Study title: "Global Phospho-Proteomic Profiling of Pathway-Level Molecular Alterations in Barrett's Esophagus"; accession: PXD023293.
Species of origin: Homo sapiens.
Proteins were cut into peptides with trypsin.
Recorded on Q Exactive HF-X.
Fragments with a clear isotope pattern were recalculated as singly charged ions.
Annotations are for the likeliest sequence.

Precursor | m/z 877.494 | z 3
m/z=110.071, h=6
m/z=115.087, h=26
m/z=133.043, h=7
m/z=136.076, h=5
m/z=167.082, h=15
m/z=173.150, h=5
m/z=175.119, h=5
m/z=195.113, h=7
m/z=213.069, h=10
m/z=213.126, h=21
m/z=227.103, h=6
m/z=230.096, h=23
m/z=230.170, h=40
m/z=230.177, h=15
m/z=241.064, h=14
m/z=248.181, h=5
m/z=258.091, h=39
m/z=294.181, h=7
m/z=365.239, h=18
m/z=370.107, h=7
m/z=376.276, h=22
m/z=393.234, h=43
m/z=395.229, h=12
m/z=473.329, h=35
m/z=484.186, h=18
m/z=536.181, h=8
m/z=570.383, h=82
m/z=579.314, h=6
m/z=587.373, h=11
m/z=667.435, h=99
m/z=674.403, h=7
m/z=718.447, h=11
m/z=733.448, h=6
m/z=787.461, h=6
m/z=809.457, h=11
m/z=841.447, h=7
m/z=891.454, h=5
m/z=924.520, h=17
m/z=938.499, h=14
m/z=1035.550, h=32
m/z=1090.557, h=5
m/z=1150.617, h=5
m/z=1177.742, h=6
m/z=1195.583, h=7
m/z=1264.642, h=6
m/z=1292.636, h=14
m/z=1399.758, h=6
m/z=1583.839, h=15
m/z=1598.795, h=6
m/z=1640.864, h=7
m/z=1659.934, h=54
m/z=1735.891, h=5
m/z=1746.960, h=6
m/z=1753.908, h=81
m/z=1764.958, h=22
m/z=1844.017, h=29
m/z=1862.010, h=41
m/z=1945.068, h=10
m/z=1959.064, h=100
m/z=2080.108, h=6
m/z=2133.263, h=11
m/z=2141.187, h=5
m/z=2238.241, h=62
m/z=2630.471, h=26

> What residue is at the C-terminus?
K (lysine).

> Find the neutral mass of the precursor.
2629.460 Da, obtained as 3 × (m/z − 1.00728).

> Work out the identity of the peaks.
- y3, 570.383
- y16, 2238.241
- y10, 1659.934
- b1, 393.234
- cleaved tag, 230.170
- y2, 473.329
- y12, 1844.017
- prec, 2630.471
- y1, 376.276
- a1, 365.239
- PPVT internal, 395.229
- y13, 1945.068
- PPV internal, 294.181
- imm C(cam), 133.043
- PPVTPS internal, 579.314
- y11, 1746.960
- y4, 733.448
- b5, 787.461
- y6, 1177.742
- imm Y, 136.076
- y15, 2141.187

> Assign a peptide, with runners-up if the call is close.
(+229.16)-YPPVTPSPPC(+57.02)QSK(+229.16)YPPK(+229.16)
Estimated confidence: almost certain, 99%
Other candidates: n/a

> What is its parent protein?
Small proline-rich protein 2A (SPRR2A, P35326), residues 54 to 70.

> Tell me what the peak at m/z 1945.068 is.
m/z 1945.068 corresponds to y13, i.e. the last 13 residues (TPSPPCQSKYPPK), charge 1+.

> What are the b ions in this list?
b1 and b5.

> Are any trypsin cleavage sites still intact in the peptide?
1: after K13.